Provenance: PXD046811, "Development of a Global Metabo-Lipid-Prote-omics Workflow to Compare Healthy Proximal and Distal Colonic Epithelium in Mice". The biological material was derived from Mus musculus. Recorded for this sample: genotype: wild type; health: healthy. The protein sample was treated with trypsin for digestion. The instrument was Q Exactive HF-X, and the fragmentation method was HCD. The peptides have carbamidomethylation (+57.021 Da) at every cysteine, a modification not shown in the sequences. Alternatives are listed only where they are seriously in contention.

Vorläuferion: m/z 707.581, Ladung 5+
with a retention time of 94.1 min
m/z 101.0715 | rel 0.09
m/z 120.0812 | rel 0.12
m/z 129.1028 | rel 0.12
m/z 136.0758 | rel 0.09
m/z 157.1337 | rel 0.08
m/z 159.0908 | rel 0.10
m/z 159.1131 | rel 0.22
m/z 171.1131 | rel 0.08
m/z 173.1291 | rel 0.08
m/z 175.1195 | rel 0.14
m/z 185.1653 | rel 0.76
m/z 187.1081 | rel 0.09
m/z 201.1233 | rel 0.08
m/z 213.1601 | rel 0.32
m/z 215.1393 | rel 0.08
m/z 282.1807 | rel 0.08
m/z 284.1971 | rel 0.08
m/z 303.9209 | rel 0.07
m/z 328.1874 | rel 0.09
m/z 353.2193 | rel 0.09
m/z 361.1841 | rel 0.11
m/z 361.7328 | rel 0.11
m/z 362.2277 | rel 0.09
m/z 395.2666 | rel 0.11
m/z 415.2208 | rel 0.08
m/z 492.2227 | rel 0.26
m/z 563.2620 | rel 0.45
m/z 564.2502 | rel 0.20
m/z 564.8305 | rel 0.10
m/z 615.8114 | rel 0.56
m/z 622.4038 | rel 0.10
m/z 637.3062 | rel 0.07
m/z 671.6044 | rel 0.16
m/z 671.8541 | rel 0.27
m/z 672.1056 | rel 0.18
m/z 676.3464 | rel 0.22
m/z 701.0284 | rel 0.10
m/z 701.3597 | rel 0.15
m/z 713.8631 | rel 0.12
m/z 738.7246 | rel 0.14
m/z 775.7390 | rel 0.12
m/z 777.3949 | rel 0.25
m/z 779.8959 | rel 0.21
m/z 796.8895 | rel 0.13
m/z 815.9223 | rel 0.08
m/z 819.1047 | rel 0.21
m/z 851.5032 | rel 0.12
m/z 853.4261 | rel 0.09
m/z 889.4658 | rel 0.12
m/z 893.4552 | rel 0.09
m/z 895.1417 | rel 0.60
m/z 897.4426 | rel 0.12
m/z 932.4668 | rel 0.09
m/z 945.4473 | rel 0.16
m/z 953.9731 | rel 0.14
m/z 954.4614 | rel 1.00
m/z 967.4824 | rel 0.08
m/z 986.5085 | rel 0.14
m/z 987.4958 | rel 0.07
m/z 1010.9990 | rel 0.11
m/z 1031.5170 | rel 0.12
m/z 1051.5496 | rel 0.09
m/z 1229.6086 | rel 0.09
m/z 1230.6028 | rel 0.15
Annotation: {"986.51": "y17^2", "701.03": "y18^3 +E", "738.72": "y19^3 +L", "819.10": "y21^3 +LQ", "895.14": "y23^3 +PM", "282.18": "b3 +IPA", "395.27": "b4 +L", "851.50": "b8", "129.10": "y1-18", "101.07": "Imm-Q", "136.08": "Imm-Y", "701.36": "y18^3 13C"}
Candidates:
  IPALLNTQPMLQLEYTATDRHPQALKDVQTK, probability 90%
Elemental formula: C156H257N43O48S; Intensity explained: 18%; From protein: Fatty acid synthase (Fasn, P19096); Location: 1251-1281; Residues whose order the peaks leave open: I1-A3, L5-Q8, P9-M10, L11-Q12, Y15-K31
Probable co-eluting peptide: VIDSLEDEKEALTLAMADR/3 at m/z 707.02, with y1 175.12, b2 213.16, b3 328.19, y3 361.18, b4 415.22, y4 492.22, y5 563.26, y6 676.35, y7 777.39